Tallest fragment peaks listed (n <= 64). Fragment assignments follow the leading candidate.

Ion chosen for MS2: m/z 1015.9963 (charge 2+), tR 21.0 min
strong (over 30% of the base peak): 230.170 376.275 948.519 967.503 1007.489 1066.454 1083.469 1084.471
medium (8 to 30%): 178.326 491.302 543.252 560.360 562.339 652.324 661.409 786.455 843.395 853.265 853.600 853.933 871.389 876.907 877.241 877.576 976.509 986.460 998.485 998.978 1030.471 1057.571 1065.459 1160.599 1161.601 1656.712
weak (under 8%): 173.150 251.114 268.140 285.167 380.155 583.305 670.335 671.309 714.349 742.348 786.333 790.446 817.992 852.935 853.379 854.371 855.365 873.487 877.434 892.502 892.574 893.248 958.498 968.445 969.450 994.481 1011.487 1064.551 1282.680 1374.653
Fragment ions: 376.275 is y1 +K[+229.1629], 491.302 is y2 +D, 562.339 is y3 +A, 661.409 is y4 +V, 790.446 is y5 +E, 948.519 is y7 +GT, 1160.599 is y9 +PD, 285.167 is b2 +QR, 543.252 is b4 +EE, 671.309 is b5 +Q, 742.348 is b6 +A, 871.389 is b7 +E, 968.445 is b8 +P, 1083.469 is b9 +D, 873.487 is y6-H2O, 268.140 is b2-NH3, 853.379 is b7-H2O, 854.371 is b7-NH3, 1065.459 is b9-H2O, 714.349 is a6, 843.395 is a7, 1007.489 is prec-NH3²⁺, 230.170 is intact tag, 969.450 is b8 isotope, 1084.471 is b9 isotope, 1161.601 is y9 isotope
Interpretation: QREEQAEPDGTEVADK[+229.1629]
Probability correct: 99%
Alternatives: -
Modified residues: a TMT 6/10/11-plex tag on K16; Molecular formula: C80[13C]4H136N23[15N]O34; Calculated mass: 2029.9755 Da; Matched intensity: 61%; Bond coverage: 12 of 15

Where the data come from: Source species: Mus musculus. Sample details: strain: C57BL/6J; material: quadriceps muscle; extract: TiO2 phosphopeptide enrichment (acetyl-lysine flow-through); sex: male; mixed groups: young, aged, aged + Corylin, pooled reference. The peptides come from proteins digested with trypsin. These spectra were measured on Orbitrap Fusion Lumos.